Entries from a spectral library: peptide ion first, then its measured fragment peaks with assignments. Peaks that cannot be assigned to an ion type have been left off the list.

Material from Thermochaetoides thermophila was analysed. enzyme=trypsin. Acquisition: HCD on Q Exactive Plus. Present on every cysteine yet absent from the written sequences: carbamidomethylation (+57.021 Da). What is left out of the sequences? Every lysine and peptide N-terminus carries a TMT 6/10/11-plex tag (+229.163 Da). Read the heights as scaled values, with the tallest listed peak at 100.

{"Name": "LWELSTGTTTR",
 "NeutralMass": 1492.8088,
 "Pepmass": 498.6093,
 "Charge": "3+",
 "mz": [658.38,535.28,723.36,529.33,636.33,343.25,771.46,630.38,478.26,840.48,377.21,705.35,517.27,175.12,259.14,618.32,230.17,315.26,309.66,858.49,102.05,743.47,501.34,836.45,276.17,161.09,171.08,189.09,360.19,159.08,159.09,158.09,460.25,818.44,353.18],
 "h": [100,40,31,27,25,18,17,13,11,8,7,7,6,6,5,5,5,4,4,4,4,3,3,3,3,2,2,2,2,2,2,1,1,1,1],
 "ann": ["b3","y5","y7","b2","y6","b1","b4","a3","y4","b5-H2O","y3","y7-H2O","y5-H2O","y1","y2-NH3","y6-H2O","tag ion","a1","y6-H2O(2+)","b5","E immonium","a4","a2","y8","y2","internal ST-CO","internal ST-H2O","internal ST","y3-NH3","internal TG","W immonium","y1-NH3","y4-H2O","y8-H2O","y7-H2O(2+)"]}
Certainty: very high

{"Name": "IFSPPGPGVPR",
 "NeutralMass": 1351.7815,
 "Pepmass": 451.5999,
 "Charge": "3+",
 "mz": [577.35,679.39,582.33,559.34,490.32,525.31,343.25,428.26,549.36,255.14,263.16,230.17,272.17,175.12,315.26,388.72,408.22,340.20,155.08,309.16,828.48,252.13,462.33,120.08,445.60,158.09,254.15,565.31,371.24,662.36,212.10,195.11,508.29,311.17],
 "h": [100,71,46,41,41,34,26,19,17,16,14,14,12,11,9,7,7,7,6,4,4,4,4,3,3,3,2,2,2,2,2,2,2,1],
 "ann": ["b3","y7","y6","b3-H2O","b2","y5","b1","y4","a3","y2-NH3","y5(2+)","tag ion","y2","y1","a1","y8(2+)","internal PGPGV","y7(2+)","internal PG","internal PGPG","b6","internal PPG","a2","F immonium","parent-H2O(3+)","y1-NH3","internal PGV","y6-NH3","y3","y7-NH3","internal GPG","internal PP","y5-NH3","internal GPGV"]}
Certainty: very high

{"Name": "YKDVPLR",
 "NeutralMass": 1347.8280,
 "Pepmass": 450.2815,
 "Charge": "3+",
 "mz": [433.26,230.17,175.12,482.80,484.32,375.74,587.86,531.32,368.23,385.25,158.09],
 "h": [100,89,57,56,55,21,15,13,11,10,9],
 "ann": ["b3(2+)","tag ion","y1","b4(2+)","y4","b2(2+)","b6(2+)","b5(2+)","y3-NH3","y3","y1-NH3"]}
Certainty: very high